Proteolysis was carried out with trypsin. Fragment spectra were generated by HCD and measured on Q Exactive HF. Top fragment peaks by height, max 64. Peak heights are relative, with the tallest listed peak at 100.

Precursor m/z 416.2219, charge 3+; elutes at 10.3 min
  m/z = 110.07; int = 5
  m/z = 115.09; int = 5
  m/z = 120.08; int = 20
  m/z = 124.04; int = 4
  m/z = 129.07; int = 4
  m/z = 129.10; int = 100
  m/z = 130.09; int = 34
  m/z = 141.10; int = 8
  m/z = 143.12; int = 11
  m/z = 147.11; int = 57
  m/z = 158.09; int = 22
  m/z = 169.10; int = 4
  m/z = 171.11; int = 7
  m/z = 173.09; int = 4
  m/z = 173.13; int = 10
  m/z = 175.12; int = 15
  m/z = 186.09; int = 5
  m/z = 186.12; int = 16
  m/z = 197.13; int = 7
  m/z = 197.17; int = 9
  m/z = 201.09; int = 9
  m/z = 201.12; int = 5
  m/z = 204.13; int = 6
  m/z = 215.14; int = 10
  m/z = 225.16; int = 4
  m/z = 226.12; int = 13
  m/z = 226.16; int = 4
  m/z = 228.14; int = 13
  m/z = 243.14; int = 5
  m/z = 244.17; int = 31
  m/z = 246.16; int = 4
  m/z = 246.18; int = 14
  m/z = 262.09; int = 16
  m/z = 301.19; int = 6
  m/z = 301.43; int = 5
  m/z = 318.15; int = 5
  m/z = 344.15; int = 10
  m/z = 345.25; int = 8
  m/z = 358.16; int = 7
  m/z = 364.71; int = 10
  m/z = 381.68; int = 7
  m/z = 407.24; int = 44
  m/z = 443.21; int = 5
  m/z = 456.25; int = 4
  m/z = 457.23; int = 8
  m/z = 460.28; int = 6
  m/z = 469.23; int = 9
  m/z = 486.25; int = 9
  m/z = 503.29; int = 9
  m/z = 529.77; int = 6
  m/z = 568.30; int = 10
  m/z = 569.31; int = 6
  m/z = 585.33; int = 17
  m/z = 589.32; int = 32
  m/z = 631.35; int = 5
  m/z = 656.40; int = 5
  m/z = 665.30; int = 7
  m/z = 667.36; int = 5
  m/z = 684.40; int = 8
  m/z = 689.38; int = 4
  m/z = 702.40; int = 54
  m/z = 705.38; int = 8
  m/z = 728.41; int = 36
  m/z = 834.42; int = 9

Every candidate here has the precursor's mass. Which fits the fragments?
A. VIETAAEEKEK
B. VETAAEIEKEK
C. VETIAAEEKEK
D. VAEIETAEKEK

D, VAEIETAEKEK. How many b and y ions does each candidate match? 3 for A, 2 for B, 3 for C and 5 for D.

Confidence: confident, 99%
Matched peaks:
ion	m/z
y1-H2O	129.10
y1	147.11
y1-NH3	130.09
a2	143.12
b9 2+	486.25
y7	834.42
y6	705.38
b2	171.11
y9-H2O 2+	529.77